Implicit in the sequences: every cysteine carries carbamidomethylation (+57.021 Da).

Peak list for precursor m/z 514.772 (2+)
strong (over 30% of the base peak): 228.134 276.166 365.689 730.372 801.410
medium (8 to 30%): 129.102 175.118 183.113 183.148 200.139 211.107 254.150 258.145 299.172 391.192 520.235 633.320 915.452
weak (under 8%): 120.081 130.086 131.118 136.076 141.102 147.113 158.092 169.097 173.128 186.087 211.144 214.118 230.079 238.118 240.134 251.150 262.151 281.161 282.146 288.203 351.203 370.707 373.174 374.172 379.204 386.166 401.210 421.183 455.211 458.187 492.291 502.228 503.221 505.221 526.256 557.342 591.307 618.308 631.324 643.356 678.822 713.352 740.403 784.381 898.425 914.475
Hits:
1) LNAPIEDTR (99%)
Modified residues: none; Cleavages seen: 8 of 8; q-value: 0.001; Species: Legionella pneumophila; Neutral mass: 1027.529 Da; Cleavage: one end was not made by the enzyme; Order taken from the database: none
Labelled peaks:
- internal-AP-CO, 141.10
- y1-NH3, 158.09
- internal-AP, 169.10
- y1, 175.12
- internal-PI-CO, 183.15
- internal-NA, 186.09
- a2, 200.14
- b2-NH3, 211.11
- internal-PI, 211.14
- b2, 228.13
- y2, 276.17
- b3-H2O, 281.16
- b3-NH3, 282.15
- b3, 299.17
- y6 2+, 365.69
- y3, 391.19
- y7 2+, 401.21
- internal-PIED, 455.21
- y4-H2O, 502.23
- y4, 520.24
- y5, 633.32
- y6-NH3, 713.35
- y6, 730.37
- y7-NH3, 784.38
- y7, 801.41
- y8-NH3, 898.43
- y8, 915.45

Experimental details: The study's record names Legionella pneumophila subsp. pneumophila and Legionella pneumophila subsp. pneumophila str. Philadelphia 1. Digested with trypsin. For these measurements the instrument was Orbitrap Exploris 240.